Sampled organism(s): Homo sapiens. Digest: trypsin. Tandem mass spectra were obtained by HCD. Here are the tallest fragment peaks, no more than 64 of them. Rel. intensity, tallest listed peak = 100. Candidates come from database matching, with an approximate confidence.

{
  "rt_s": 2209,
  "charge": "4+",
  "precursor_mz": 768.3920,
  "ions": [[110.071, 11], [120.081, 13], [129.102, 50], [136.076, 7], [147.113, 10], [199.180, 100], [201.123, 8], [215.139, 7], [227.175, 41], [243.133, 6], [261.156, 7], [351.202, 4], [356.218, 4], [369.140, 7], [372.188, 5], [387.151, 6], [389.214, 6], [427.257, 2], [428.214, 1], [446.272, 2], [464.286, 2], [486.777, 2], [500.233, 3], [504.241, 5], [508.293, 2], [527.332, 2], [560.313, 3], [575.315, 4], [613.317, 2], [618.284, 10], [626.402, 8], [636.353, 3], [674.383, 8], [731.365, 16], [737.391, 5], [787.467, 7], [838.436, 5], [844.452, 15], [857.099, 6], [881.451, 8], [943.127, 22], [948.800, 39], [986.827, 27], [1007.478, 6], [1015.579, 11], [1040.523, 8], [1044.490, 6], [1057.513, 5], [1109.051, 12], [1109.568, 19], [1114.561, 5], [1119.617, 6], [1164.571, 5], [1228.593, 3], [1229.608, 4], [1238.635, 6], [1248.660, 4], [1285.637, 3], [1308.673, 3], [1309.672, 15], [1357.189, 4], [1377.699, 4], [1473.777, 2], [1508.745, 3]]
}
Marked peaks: 110.071 is H immonium, 120.081 is F immonium, 129.102 is y1-H2O, 147.113 is y1, 199.180 is a2, 201.123 is int(IS), 215.139 is int(LE-CO), 227.175 is b2, 243.133 is int(LE), 261.156 is y2, 356.218 is b3, 369.140 is int(EEQ-H2O), 372.188 is y3-NH3, 387.151 is int(EEQ), 389.214 is y3, 486.777 is y8^2+, 500.233 is int(LEEQ), 504.241 is y4, 560.313 is y9^2+, 613.317 is b5, 618.284 is y5, 731.365 is y6, 844.452 is y7, 948.800 is y23^3+, 1040.523 is y17^2+, 1109.051 is y18^2+, 1119.617 is y9, 1164.571 is y19-NH3^2+, 1248.660 is y10, 1377.699 is y11, 1508.745 is y12
Match: LLEEQLQHEISNKMEEFKILNDQNK
Confidence in the match: very strong
Close rivals: n/a
Modifications: none | Mass error: -1.7 ppm | Explained intensity: 66% | Cleavages seen: 17 of 24 | Protein match: Kinectin (KTN1, Q86UP2) | Precursor neutral mass: 3069.539 Da